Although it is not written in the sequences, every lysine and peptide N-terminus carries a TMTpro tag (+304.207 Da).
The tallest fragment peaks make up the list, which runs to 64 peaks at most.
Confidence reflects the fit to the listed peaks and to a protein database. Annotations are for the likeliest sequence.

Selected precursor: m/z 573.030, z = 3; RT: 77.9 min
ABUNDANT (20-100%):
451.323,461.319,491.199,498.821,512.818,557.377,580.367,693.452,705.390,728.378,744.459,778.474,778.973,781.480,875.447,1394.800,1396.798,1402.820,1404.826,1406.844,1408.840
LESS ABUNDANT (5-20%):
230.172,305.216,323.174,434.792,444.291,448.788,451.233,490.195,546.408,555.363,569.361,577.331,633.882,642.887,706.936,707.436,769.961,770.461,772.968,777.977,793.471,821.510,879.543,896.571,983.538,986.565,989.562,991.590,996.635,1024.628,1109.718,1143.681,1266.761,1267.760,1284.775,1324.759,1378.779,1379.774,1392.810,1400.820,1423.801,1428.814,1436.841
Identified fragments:
y1 +K 451.32
y2 +E 580.37
y3 +I 693.45
y4 +Q 821.51
y7 +PPQ 1143.68
b1 +R 461.32
b5 896.57
b5^2 448.79
b6 +Q 1024.63
b6^2 512.82
b7^2 +I 569.36
b8 +E 1266.76
b8^2 633.88
b2-17 557.38
b5-17 879.54
a2 546.41
a6 996.64
internal-PPQ 323.17
internal-PPQQ 451.23
whole tag 305.22
b8+i 1267.76
Peptide: RLPPQQIEK, very high, 99%
PTMs: only the fixed ones
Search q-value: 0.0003

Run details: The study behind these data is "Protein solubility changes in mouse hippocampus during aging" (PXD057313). Species sampled: Mus musculus. Recorded for this sample: run type: fraction series; material: hippocampus; fraction: 1. The enzyme used for digestion was trypsin. Which instrument and fragmentation? Orbitrap Exploris 480 and HCD.